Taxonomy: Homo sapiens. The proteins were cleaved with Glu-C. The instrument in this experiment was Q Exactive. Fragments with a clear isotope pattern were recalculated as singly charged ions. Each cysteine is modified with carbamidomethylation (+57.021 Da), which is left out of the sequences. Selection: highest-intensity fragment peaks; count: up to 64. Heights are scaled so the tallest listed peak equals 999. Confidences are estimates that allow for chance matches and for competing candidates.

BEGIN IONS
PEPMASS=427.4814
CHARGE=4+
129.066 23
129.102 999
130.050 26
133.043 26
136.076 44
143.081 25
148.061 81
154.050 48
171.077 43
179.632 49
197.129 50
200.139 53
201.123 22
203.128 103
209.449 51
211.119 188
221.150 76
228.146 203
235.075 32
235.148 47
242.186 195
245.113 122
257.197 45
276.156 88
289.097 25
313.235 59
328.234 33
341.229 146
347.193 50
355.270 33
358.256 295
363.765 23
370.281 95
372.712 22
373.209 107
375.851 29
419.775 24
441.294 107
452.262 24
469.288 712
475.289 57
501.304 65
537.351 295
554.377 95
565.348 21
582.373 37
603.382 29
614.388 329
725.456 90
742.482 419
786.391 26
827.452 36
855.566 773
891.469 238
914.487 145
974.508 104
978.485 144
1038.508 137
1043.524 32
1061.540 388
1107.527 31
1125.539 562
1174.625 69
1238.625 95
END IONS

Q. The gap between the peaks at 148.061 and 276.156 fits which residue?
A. The gap comes to 128.095. The residue that fits is lysine (K), residue mass 128.095.

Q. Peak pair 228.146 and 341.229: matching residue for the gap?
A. The gap comes to 113.083. The residue that fits is leucine or isoleucine (L/I), residue mass 113.084.

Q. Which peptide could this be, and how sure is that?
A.
1. ARLQISM[Oxidation]CQKKAKE: confident

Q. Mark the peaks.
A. 130.050 is y1-H2O, 133.043 is immonium C(cam), 148.061 is y1, 211.119 is b2-NH3, 228.146 is b2, 235.148 is b4++, 276.156 is y2, 313.235 is a3, 328.234 is int(KKA), 341.229 is b3, 347.193 is y3, 375.851 is y9+++, 441.294 is a4, 452.262 is b4-NH3, 469.288 is b4, 475.289 is y4, 554.377 is a5, 565.348 is b5-NH3, 582.373 is b5, 603.382 is y5, 891.469 is y7, 974.508 is y8-CH4SO, 1038.508 is y8, 1061.540 is y9-CH4SO, 1107.527 is y9-H2O, 1125.539 is y9, 1174.625 is y10-CH4SO, 1238.625 is y10

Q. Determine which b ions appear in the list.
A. b2, b3, b4 and b5.